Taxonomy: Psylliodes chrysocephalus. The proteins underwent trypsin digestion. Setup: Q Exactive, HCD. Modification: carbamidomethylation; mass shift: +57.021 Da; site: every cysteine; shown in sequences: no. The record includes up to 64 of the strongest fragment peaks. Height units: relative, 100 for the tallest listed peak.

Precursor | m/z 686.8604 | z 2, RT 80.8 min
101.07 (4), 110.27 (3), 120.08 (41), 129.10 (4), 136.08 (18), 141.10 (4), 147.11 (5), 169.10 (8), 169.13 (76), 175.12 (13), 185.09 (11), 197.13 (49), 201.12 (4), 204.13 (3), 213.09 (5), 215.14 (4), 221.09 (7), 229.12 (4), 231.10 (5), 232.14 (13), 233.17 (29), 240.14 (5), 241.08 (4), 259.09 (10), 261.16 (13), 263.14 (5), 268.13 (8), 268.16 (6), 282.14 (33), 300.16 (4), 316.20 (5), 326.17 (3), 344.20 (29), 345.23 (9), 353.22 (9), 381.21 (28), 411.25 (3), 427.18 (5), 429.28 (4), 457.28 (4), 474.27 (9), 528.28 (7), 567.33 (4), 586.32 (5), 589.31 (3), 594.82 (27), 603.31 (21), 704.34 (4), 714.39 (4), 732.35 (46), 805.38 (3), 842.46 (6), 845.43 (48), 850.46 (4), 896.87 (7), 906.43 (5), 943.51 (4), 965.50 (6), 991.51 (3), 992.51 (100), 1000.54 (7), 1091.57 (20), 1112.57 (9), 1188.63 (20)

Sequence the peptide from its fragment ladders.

With m/z 686.8604 and charge 2+, the precursor has a neutral mass of 1371.706 Da.

Beginning at water plus a proton (19.018), read the y ions from the C-terminus:
y1 175.12: +156.10 = R
y2 232.14: +57.02 = G
y4 474.27: +242.13 = possibly E + L/I, or K + N
y5 603.31: +129.04 = E
y6 732.35: +129.04 = E
y7 845.43: +113.08 = L/I
y8 992.51: +147.08 = F
y9 1091.57: +99.06 = V
y10 1188.63: +97.06 = P
Delta (MH+ - last y): 184.08 = possibly P + S

From the N-terminus, the b series, with one proton (1.007) as its origin:
b2 185.09: +184.08 = possibly P + S
b3 282.14: +97.05 = P
b4 381.21: +99.07 = V
b5 528.28: +147.07 = F

These singly charged ions give only part of the sequence: [184.08]PVFLEE[242.13]GR. Mass does not tell L from I, so L stands for either.

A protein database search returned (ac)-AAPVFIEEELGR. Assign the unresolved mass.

The gap of 184.08 is (ac)-AA, calculated 184.085.
The gap of 242.13 is EL, calculated 242.127.
The peptide's calculated mass is 1371.703 Da.

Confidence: 99%
Labelled peaks:
y1	175.12
y2	232.14
y4	474.27
y5	603.31
y6	732.35
y7	845.43
y8	992.51
y9	1091.57
y10	1188.63
y10++	594.82
b2	185.09
b3	282.14
b4	381.21
b5	528.28
a4	353.22
int. AP-CO	141.10
int. AP	169.10
int. PV-CO	169.13
int. PV	197.13
int. EE-CO	231.10
int. FI-CO	233.17
int. EE-H2O	241.08
int. EE	259.09
int. FI	261.16
int. APV	268.16
int. ELG	300.16
int. PVF	344.20
int. PVFI	457.28
int. PVFIE	586.32
imm. F	120.08